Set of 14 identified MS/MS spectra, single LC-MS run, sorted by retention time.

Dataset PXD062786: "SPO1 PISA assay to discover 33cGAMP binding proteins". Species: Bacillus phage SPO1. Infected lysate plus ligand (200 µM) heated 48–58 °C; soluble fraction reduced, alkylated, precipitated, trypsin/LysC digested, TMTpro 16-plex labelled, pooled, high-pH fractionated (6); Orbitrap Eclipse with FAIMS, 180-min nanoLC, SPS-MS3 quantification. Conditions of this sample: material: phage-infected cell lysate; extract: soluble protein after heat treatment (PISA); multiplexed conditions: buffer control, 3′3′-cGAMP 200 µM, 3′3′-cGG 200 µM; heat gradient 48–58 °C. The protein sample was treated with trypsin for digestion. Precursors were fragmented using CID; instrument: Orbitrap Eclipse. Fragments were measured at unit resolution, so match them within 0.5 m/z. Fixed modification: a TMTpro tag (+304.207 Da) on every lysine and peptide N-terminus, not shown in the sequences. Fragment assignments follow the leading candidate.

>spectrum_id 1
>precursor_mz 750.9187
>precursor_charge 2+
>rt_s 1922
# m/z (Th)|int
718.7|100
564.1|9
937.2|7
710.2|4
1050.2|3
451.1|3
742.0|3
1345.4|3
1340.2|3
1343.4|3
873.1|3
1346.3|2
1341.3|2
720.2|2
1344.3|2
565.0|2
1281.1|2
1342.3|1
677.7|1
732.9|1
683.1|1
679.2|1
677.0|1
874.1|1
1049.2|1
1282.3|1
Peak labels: 564.1 y(2)+, 937.2 b(5)+, 1050.2 b(6)+, 451.1 y(1)+, 565.0 y(2)+ iso1, 679.2 y(3)+, 677.0 b(3)-NH3+
Top candidate: M[Oxidation]NQQDIK
Estimated probability: 0.90
Modified residues: oxidation on M1 | Mass error: -2.3 ppm | Backbone bonds with an ion: 3 of 6 | Measured neutral mass: 1499.823 Da | Stretches of unproven order: M1-Q4

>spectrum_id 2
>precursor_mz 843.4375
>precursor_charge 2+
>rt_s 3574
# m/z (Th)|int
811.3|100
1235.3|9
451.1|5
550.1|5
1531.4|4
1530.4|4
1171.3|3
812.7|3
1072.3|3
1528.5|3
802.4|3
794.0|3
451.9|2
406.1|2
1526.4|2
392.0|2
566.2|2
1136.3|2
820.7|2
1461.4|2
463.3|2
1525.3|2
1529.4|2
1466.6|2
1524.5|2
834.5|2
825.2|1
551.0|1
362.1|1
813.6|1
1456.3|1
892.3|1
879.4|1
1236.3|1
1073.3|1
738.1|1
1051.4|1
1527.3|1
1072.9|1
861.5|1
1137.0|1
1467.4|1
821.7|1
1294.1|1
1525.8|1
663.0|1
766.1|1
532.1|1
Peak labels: 1235.3 b(8)+, 451.1 y(1)+, 550.1 b(3)+, 392.0 b(1)+, 566.2 y(2)+, 1136.3 y(6)+, 551.0 b(3)+ iso1, 1236.3 b(8)+ iso1
Top candidate: SASPM[Oxidation]YYDK
Estimated probability: 0.90
Modified residues: oxidation on M5 | Mass error: -1.4 ppm | Backbone bonds with an ion: 4 of 8 | Measured neutral mass: 1684.860 Da | Stretches of unproven order: A2-S3, P4-Y7

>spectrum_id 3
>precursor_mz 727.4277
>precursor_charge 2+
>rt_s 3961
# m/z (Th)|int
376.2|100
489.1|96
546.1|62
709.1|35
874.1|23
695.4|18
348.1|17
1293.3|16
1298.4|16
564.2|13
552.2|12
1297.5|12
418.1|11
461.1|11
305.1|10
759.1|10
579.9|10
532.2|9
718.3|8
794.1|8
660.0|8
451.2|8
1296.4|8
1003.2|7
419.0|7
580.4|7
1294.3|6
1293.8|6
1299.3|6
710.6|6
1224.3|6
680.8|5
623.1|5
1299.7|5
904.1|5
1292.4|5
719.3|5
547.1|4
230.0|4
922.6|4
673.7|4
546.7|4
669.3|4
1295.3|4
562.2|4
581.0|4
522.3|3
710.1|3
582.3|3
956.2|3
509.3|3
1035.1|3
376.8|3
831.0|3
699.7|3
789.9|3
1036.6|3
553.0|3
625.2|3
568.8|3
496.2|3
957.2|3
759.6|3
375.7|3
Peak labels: 874.1 b(5)+, 759.1 b(4)+, 579.9 y(2)+, 532.2 b(2)+, 718.3 precursor-H2O++, 794.1 y(4)+, 660.0 b(3)+, 451.2 y(1)+, 1003.2 b(6)+, 904.1 y(5)-H2O+, 562.2 y(2)-H2O+
Top candidate: NIQVDEK
Estimated probability: 0.90
Modified residues: only the fixed ones | Mass error: -1.7 ppm | Backbone bonds with an ion: 5 of 6 | Measured neutral mass: 1452.841 Da | Stretches of unproven order: N1-I2

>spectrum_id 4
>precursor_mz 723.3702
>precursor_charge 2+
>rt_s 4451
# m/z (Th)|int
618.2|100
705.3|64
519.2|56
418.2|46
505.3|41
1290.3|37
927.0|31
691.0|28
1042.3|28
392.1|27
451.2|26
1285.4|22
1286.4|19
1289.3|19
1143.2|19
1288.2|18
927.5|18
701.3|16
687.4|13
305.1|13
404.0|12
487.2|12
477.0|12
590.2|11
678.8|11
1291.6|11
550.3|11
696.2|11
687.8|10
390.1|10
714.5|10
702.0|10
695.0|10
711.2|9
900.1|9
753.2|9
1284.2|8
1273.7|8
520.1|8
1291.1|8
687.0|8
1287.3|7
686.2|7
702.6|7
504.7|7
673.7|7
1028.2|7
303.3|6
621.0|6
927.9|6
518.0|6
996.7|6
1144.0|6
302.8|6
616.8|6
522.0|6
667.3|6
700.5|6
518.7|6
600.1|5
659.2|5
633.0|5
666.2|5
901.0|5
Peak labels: 519.2 b(2)+, 927.0 y(7)+, 1042.3 y(8)+, 1143.2 b(7)+, 404.0 b(1)+, 714.5 precursor-H2O++, 900.1 b(5)+, 753.2 b(4)+, 520.1 b(2)+ iso1, 1144.0 b(7)+ iso1, 302.8 y(2)+, 901.0 b(5)+ iso1
Top candidate: VDYAFNEQR
Estimated probability: 0.90
Modified residues: only the fixed ones | Mass error: -0.9 ppm | Backbone bonds with an ion: 5 of 8 | Measured neutral mass: 1444.726 Da | Stretches of unproven order: Y3-A4, N6-E7, Q8-R9

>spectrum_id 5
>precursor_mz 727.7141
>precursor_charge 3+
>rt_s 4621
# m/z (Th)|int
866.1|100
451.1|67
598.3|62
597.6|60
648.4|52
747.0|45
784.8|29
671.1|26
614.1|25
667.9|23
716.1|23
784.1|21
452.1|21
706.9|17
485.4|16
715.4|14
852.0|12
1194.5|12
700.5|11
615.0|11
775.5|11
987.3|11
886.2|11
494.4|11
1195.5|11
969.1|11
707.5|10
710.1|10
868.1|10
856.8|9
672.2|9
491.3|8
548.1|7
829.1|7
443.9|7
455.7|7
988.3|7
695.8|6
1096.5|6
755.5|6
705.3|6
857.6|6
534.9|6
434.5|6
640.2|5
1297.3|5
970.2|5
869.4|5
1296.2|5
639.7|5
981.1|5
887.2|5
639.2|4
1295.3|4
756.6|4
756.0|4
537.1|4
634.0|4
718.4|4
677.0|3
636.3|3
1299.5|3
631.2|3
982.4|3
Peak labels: 866.1 b(14)++, 451.1 y(1)+, 597.6 b(8)++, 648.4 b(9)++, 747.0 b(12)-H2O++, 671.1 y(3)+, 614.1 y(2)+, 784.1 b(13)++, 452.1 y(1)+ iso1, 1194.5 b(8)+, 615.0 y(2)+ iso1, 775.5 b(13)-H2O++, 987.3 y(7)+, 886.2 y(6)+, 494.4 y(7)++, 1195.5 b(8)+ iso1, 710.1 y(4)-H2O+, 856.8 b(14)-H2O++, 672.2 y(3)+ iso1, 548.1 b(7)++, 829.1 y(5)+, 988.3 y(7)+ iso1, 869.4 y(6)-NH3+, 981.1 b(6)+, 887.2 y(6)+ iso1, 639.2 b(9)-H2O++, 1295.3 b(9)+, 634.0 b(3)+, 636.3 y(10)++
Top candidate: TEVM[Oxidation]EANVTGTGGYK
Estimated probability: 0.99
Modified residues: oxidation on M4 | Mass error: -3.5 ppm | Backbone bonds with an ion: 10 of 14 | Measured neutral mass: 2180.120 Da | Stretches of unproven order: T1-V3, M4-E5, T11-G12

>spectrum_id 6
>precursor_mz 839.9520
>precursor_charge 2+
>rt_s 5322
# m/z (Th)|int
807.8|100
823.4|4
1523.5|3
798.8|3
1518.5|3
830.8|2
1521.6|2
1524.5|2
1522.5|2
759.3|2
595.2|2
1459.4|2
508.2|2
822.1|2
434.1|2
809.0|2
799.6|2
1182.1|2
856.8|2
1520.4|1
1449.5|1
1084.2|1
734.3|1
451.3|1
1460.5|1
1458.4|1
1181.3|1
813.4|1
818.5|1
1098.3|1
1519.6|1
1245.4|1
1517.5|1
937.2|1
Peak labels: 823.4 b(4)+, 830.8 precursor-H2O++, 595.2 y(3)+
Top candidate: EM[Oxidation]LENFSGK
Estimated probability: 0.90
Modified residues: oxidation on M2 | Mass error: +0.1 ppm | Backbone bonds with an ion: 2 of 8 | Measured neutral mass: 1677.889 Da | Stretches of unproven order: E1-E4, N5-F6, S7-K9

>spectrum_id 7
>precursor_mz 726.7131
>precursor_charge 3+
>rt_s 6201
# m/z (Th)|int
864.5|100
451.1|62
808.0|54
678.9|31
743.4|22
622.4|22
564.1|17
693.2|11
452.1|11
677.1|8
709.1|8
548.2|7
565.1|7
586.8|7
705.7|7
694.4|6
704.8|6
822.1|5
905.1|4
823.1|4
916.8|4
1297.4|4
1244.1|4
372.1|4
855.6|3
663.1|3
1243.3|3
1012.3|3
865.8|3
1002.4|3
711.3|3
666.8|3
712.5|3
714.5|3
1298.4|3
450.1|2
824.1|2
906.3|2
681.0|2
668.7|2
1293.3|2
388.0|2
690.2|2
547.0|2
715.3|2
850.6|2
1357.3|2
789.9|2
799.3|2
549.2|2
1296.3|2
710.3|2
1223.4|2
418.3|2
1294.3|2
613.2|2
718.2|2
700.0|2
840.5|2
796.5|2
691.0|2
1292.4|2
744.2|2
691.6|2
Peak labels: 864.5 b(13)++, 451.1 y(1)+, 808.0 b(12)++, 678.9 b(10)++, 743.4 b(11)++, 622.4 b(9)++, 564.1 y(2)+, 693.2 y(3)+, 452.1 y(1)+ iso1, 565.1 y(2)+ iso1, 586.8 b(8)++, 1243.3 b(9)+
Top candidate: QM[Oxidation]ASM[Oxidation]TDAALEEIK
Estimated probability: 0.90
Modified residues: oxidation on M2 and oxidation on M5 | Mass error: -1.4 ppm | Backbone bonds with an ion: 6 of 13 | Measured neutral mass: 2177.117 Da | Stretches of unproven order: Q1-A8

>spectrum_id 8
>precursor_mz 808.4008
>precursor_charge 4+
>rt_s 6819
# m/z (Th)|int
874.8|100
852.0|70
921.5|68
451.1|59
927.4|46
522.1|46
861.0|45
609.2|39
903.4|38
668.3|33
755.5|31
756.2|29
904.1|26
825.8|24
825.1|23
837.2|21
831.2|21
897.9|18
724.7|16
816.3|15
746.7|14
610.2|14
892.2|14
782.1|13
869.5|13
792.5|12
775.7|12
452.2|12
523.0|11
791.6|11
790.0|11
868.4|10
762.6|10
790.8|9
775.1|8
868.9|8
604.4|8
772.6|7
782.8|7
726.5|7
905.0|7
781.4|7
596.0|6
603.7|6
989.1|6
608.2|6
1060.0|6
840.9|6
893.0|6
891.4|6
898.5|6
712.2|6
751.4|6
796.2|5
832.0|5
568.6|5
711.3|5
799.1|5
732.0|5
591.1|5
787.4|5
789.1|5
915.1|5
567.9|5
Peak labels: 852.0 b(14)-H2O++, 451.1 y(1)+, 522.1 y(2)+, 861.0 b(14)++, 609.2 y(3)+, 668.3 b(10)++, 825.8 y(13)-H2O++ or b(13)++, 837.2 y(5)+, 816.3 b(13)-H2O++, 610.2 y(3)+ iso1, 892.2 y(14)++, 782.1 b(12)++ or y(12)-H2O++, 452.2 y(1)+ iso1, 523.0 y(2)+ iso1, 791.6 y(12)++, 891.4 y(6)-NH3+, 591.1 y(3)-H2O+
Top candidate: ALDQANAM[Oxidation]AELNSAPQDDM[Oxidation]ADLSAK
Estimated probability: 0.90
Modified residues: oxidation on M8 and oxidation on M19 | Mass error: +0.4 ppm | Backbone bonds with an ion: 8 of 24 | Measured neutral mass: 3229.574 Da | Stretches of unproven order: A1-E10, N12-S13, P15-A20, D21-L22

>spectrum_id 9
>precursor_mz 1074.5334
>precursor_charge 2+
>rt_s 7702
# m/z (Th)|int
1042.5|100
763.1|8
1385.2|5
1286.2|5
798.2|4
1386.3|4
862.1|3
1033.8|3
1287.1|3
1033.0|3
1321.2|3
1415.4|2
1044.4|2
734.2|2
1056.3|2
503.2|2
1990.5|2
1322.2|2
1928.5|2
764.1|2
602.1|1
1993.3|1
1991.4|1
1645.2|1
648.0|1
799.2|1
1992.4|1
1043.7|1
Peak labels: 763.1 b(5)+, 1385.2 y(13)+, 1286.2 b(10)+, 1386.3 y(13)+ iso1, 862.1 y(8)+, 1287.1 b(10)+ iso1, 1415.4 b(11)-H2O+, 764.1 b(5)+ iso1, 602.1 y(6)+, 648.0 b(4)+
Top candidate: SQGADSSSFDM[Oxidation]IVASGLR
Estimated probability: 0.90
Modified residues: oxidation on M11 | Mass error: +1.5 ppm | Backbone bonds with an ion: 4 of 17 | Measured neutral mass: 2147.052 Da | Stretches of unproven order: S1-A4, S6-D10, M11-I12, V13-R18

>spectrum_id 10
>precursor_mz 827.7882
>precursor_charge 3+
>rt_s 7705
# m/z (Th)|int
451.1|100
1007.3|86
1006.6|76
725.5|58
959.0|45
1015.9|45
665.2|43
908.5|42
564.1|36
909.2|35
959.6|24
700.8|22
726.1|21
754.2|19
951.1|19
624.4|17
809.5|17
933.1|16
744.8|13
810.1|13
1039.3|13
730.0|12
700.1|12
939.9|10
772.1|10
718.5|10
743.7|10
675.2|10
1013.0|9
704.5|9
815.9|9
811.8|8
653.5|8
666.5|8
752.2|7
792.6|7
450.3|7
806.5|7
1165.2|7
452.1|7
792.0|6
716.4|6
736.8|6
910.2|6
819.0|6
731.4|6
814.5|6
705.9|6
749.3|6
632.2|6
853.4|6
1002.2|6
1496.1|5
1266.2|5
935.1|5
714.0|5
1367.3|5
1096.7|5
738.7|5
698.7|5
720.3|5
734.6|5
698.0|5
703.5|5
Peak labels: 451.1 y(1)+, 959.0 b(15)++, 1015.9 b(16)++, 665.2 y(3)+, 908.5 b(14)++, 564.1 y(2)+, 754.2 b(12)-H2O++, 700.1 y(10)-H2O++, 675.2 b(10)-H2O++, 452.1 y(1)+ iso1, 632.2 b(3)+, 1367.3 b(10)+, 734.6 b(11)++
Top candidate: LTISSEETTTTGQYTIK
Estimated probability: 0.99
Modified residues: only the fixed ones | Mass error: -3.2 ppm | Backbone bonds with an ion: 6 of 16 | Measured neutral mass: 2480.343 Da | Stretches of unproven order: L1-I3, S4-T10, G12-Y14

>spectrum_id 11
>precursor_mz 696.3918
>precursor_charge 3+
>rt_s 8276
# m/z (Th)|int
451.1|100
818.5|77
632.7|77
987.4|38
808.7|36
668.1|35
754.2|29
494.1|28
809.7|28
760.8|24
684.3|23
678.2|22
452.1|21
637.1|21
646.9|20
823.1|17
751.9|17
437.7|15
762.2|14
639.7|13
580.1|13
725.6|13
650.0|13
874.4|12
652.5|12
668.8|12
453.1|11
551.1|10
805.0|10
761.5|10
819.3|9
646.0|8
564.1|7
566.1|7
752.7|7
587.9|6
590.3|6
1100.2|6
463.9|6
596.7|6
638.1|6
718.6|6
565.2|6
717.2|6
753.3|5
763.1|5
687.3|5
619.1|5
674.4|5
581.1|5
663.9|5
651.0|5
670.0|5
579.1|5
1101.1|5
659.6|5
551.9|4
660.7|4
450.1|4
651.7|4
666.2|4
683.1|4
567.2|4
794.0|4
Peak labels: 451.1 y(1)+, 818.5 b(13)++, 632.7 b(9)++, 987.4 b(7)+, 668.1 b(10)++, 754.2 b(12)++, 494.1 b(7)++, 452.1 y(1)+ iso1, 637.1 y(3)+, 823.1 y(5)+, 437.7 b(6)++, 580.1 y(2)+, 725.6 b(11)++, 874.4 b(6)+, 551.1 b(8)++ or y(7)++, 638.1 y(3)+ iso1, 581.1 y(2)+ iso1
Top candidate: SANIALINYADGEK
Estimated probability: 0.99
Modified residues: only the fixed ones | Mass error: -1.0 ppm | Backbone bonds with an ion: 7 of 13 | Measured neutral mass: 2086.154 Da | Stretches of unproven order: S1-L6, N8-Y9

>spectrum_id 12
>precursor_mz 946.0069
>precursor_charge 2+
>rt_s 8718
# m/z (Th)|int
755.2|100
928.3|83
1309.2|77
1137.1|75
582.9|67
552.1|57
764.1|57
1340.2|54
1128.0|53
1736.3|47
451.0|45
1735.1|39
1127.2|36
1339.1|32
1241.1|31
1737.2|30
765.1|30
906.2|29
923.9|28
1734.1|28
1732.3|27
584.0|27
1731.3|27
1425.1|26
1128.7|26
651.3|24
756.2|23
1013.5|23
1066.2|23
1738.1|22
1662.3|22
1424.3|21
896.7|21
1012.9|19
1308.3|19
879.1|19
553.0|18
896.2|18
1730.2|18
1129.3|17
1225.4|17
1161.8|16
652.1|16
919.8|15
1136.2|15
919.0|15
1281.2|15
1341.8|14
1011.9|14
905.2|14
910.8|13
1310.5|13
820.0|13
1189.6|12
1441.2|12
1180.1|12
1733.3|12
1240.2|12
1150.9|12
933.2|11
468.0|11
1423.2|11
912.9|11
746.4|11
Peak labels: 755.2 b(4)+, 582.9 b(2)+, 552.1 y(2)+, 764.1 y(4)+, 451.0 y(1)+, 1127.2 b(7)+, 765.1 y(4)+ iso1, 584.0 b(2)+ iso1, 651.3 y(3)+, 756.2 b(4)+ iso1, 1308.3 y(9)+, 879.1 y(5)+, 553.0 y(2)+ iso1, 1136.2 y(7)+, 1240.2 b(8)+, 468.0 b(1)+
Top candidate: YDGDAWDIVTK
Estimated probability: 0.99
Modified residues: only the fixed ones | Mass error: -1.5 ppm | Backbone bonds with an ion: 8 of 10 | Measured neutral mass: 1889.999 Da | Stretches of unproven order: G3-D4, A5-W6

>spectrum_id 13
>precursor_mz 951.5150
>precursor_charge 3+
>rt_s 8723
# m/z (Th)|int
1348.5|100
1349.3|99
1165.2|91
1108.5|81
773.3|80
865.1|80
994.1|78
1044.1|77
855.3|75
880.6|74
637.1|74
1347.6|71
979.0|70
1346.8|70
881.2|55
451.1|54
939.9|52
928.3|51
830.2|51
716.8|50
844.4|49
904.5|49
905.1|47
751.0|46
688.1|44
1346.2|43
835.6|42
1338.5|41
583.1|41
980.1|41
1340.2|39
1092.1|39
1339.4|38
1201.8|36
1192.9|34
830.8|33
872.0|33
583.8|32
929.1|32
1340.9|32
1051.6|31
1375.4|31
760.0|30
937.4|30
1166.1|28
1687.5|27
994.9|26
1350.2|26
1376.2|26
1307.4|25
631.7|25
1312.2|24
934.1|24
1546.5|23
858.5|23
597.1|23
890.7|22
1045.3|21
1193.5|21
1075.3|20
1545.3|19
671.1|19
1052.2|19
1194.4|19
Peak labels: 1165.2 b(7)+, 1108.5 b(17)++, 773.3 b(11)++, 865.1 y(5)+, 994.1 b(15)++, 880.6 b(13)++, 637.1 y(3)+, 451.1 y(1)+, 830.2 b(12)++, 716.8 b(10)++, 844.4 y(13)++, 751.0 y(4)+, 688.1 b(9)++, 583.1 b(7)++, 1201.8 b(19)++, 1051.6 b(16)++, 1375.4 b(9)+, 760.0 b(4)+, 937.4 b(14)++, 1166.1 b(7)+ iso1, 1687.5 y(13)+, 1307.4 y(9)+, 631.7 b(8)++, 597.1 y(8)++, 1193.5 y(8)+, 1075.3 y(7)-NH3+, 1194.4 y(8)+ iso1
Top candidate: AIRDEFEPIGLNTLNNNGEK
Estimated probability: 0.99
Modified residues: only the fixed ones | Mass error: -3.3 ppm | Backbone bonds with an ion: 13 of 19 | Measured neutral mass: 2851.523 Da | Stretches of unproven order: A1-D4, E5-E7, G18-E19

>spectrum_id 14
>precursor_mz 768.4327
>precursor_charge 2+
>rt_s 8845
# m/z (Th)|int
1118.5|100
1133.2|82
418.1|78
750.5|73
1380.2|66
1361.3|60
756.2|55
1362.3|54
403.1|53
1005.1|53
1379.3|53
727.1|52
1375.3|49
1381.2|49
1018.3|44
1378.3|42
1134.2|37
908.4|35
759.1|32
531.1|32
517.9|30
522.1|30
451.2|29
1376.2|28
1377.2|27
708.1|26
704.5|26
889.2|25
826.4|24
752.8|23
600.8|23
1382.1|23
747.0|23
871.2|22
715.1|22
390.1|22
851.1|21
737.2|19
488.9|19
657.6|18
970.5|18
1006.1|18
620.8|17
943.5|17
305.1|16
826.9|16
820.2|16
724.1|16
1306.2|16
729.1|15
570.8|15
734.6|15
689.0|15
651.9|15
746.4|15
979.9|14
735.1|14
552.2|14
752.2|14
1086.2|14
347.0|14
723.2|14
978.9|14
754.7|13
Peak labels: 1118.5 y(10)+, 1133.2 b(8)+, 418.1 b(1)+, 1361.3 b(10)+, 1362.3 b(10)+ iso1, 403.1 y(3)+, 1005.1 y(9)+, 1018.3 b(7)+, 1134.2 b(8)+ iso1, 759.1 precursor-H2O++, 531.1 b(2)+, 517.9 y(4)+, 889.2 b(6)+, 871.2 b(6)-H2O+, 390.1 a(1)+, 1006.1 y(9)+ iso1, 689.0 b(4)+
Top candidate: ILGTSLEDLDR
Estimated probability: 0.98
Modified residues: only the fixed ones | Mass error: -1.2 ppm | Backbone bonds with an ion: 7 of 10 | Measured neutral mass: 1534.851 Da | Stretches of unproven order: G3-T4, S5-L6, L9-D10